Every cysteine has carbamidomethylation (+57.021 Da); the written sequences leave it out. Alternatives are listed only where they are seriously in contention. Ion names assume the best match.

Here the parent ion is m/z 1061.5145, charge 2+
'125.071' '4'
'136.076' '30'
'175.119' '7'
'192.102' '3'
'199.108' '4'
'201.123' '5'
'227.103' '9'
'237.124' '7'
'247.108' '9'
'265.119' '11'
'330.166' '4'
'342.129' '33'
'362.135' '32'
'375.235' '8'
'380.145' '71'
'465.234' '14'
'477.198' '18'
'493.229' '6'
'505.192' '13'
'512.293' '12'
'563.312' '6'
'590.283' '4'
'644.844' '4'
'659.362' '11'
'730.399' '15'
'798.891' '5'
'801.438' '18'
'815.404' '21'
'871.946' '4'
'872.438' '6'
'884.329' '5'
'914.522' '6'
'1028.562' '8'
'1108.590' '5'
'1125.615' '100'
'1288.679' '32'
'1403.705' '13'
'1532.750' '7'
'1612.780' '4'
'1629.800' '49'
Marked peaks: 175.119 is y1 +R, 375.235 is y3 +TV, 512.293 is y4 +H, 659.362 is y5 +F, 730.399 is y6 +A, 801.438 is y7 +A, 914.522 is y8 +L, 1028.562 is y9 +N, 1125.615 is y10 +P, 563.312 is y10^2, 1288.679 is y11 +Y, 644.844 is y11^2, 1403.705 is y12 +D, 1532.750 is y13 +E, 1629.800 is y14 +P, 815.404 is y14^2, 871.946 is y15^2 +L, 265.119 is b2 +YT, 380.145 is b3 +D, 493.229 is b4 +L, 590.283 is b5 +P, 1108.590 is y10-NH3, 1612.780 is y14-NH3, 247.108 is b2-H2O, 362.135 is b3-H2O, 237.124 is a2, 465.234 is a4, 199.108 is internal PE-CO, 201.123 is internal TV, 227.103 is internal PE, 330.166 is internal TDL, 342.129 is internal PED, 505.192 is internal PEDY, 136.076 is immonium Y
Match: YTDLPEDYPNLAAFHTVR [99%]
Monoisotopic mass: 2121.0167 Da
Mass error: -1.1 ppm
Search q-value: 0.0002
Neutral mass: 2121.014 Da
Residues whose order the peaks leave open: Y1-T2, T16-V17

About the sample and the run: The digestion used trypsin. The instrument was Orbitrap Exploris 480, and the fragmentation method was HCD.